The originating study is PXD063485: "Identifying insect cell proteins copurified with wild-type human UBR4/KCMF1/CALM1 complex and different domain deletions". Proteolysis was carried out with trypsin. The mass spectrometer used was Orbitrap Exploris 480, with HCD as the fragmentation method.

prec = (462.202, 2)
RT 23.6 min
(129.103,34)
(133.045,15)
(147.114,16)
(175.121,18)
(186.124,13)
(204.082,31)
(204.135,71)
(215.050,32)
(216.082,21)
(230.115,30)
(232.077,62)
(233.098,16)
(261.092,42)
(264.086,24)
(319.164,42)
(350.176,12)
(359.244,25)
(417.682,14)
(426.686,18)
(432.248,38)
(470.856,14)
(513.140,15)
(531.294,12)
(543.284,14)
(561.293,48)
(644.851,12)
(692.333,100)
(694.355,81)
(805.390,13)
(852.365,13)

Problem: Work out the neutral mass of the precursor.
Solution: Result 922.389 Da; calc: (m/z − 1.00728) × 2.

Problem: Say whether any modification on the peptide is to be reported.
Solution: Yes, it bears carbamidomethylation on C2 and deamidation on N6.

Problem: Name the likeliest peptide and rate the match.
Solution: AC(cam)MELN(deam)GK (confidence 0.99)

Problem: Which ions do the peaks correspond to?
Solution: 147.114 y1, 204.135 y2, 319.164 y3, 432.248 y4, 561.293 y5, 692.333 y6, 852.365 y7, 426.686 y7++, 232.077 b2, 129.103 y1-H2O, 186.124 y2-H2O, 543.284 y5-H2O, 417.682 y7-H2O++, 204.082 a2, 233.098 int ME-CO, 261.092 int ME, 133.045 immonium C(cam)

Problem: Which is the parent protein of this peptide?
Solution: Polyadenylate-binding protein (LOC113496349, A0A7E5VT50), residues 248 to 255.

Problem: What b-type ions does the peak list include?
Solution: b2.

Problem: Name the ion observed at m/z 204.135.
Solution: The identity of the m/z 204.135 peak is y2: the last 2 residues (GK), charge 1+.